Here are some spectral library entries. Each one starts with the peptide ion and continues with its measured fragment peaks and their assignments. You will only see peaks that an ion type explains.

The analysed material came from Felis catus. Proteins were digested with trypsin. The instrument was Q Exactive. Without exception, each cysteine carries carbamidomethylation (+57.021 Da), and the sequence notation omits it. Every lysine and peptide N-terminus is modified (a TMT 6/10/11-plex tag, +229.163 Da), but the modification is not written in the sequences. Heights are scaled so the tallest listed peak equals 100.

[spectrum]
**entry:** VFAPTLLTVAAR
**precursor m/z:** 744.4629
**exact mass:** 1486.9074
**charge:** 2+
{112.088, 4} [immonium R-NH3];{120.081, 13} [immonium F];{158.092, 7} [y1-NH3];{169.097, 1} [AP internal];{171.114, 4} [VA internal];
{173.129, 2} [TV-CO internal];{175.119, 29} [y1];{181.097, 5} [PT-H2O internal];{197.129, 3} [TL-H2O internal];{199.109, 3} [PT internal];
{201.124, 3} [TV internal];{215.140, 2} [TL internal];{229.131, 6} [y2-NH3];{230.170, 100} [intact tag];{246.158, 3} [y2];
{294.183, 5} [PTL-H2O internal];{300.168, 4} [y3-NH3];{301.244, 31} [a1];{310.213, 1} [TLL-H2O internal];{312.193, 4} [PTL internal];
{328.226, 1} [TLL internal];{329.239, 41} [b1];{416.265, 2} [y4];{425.275, 2} [PTLL internal];{448.314, 4} [a2];
{476.307, 27} [b2];{517.313, 3} [y5];{519.347, 5} [a3];{547.345, 25} [b3];{630.398, 1} [y6];
{727.436, 5} [b5-H2O];{840.529, 2} [b6-H2O];{844.523, 1} [y8];{858.529, 11} [b6];{941.580, 19} [y9];
{971.615, 3} [b7];{1012.617, 9} [y10];{1054.647, 1} [b8-H2O];{1072.673, 1} [b8];{1159.681, 24} [y11]
Estimated probability: 99%

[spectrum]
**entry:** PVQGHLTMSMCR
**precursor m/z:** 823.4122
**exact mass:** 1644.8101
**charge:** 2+
{110.072, 39} [immonium H];{112.088, 5} [immonium R-NH3];{133.043, 5} [immonium C(cam)];{175.119, 20} [y1];{230.170, 100} [intact tag];
{318.124, 9} [y2-NH3];{327.223, 3} [b1];{398.299, 12} [a2];{426.291, 21} [b2];{431.261, 5} [b6^2+];
{472.780, 9} [b7-H2O^2+];{481.781, 4} [b7^2+];{554.352, 12} [b3];{611.369, 11} [b4];{748.431, 12} [b5];
{785.309, 8} [y6];{814.906, 14} [p-NH3^2+];{1035.439, 4} [y8];{1092.471, 5} [y9];{1220.537, 10} [y10];
{1319.602, 4} [y11]
Estimated probability: 99%

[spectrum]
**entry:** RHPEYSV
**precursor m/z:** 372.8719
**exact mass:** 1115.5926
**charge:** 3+
{110.072, 37} [immonium H];{112.087, 5} [immonium R-NH3];{118.087, 26} [y1];{136.076, 46} [immonium Y];{205.119, 8} [y2];
{230.170, 61} [intact tag];{253.655, 4} [b2-NH3^2+];{262.169, 10} [b2^2+];{310.696, 10} [b3^2+];{366.702, 10} [b4-NH3^2+];
{375.217, 100} [b4^2+];{386.271, 16} [b1];{456.748, 27} [b5^2+];{491.258, 16} [b6-H2O^2+];{500.264, 14} [b6^2+];
{506.304, 23} [b2-NH3];{523.327, 6} [b2];{749.421, 6} [b4]
Estimated probability: 98%

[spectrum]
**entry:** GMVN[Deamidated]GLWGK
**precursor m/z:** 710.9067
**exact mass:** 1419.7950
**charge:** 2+
{159.092, 8} [immonium W];{230.170, 100} [intact tag];{287.190, 11} [b1];{376.276, 30} [y1];{390.238, 9} [a2];
{418.230, 16} [b2];{433.299, 20} [y2];{489.306, 6} [a3];{517.301, 7} [b3];{619.379, 14} [y3];
{632.327, 37} [b4];{689.346, 9} [b5];{701.896, 8} [p-H2O^2+];{774.438, 10} [a6];{789.484, 22} [y5];
{802.435, 13} [b6];{904.503, 7} [y6];{988.510, 2} [b7];{1003.563, 3} [y7]
Estimated probability: 99%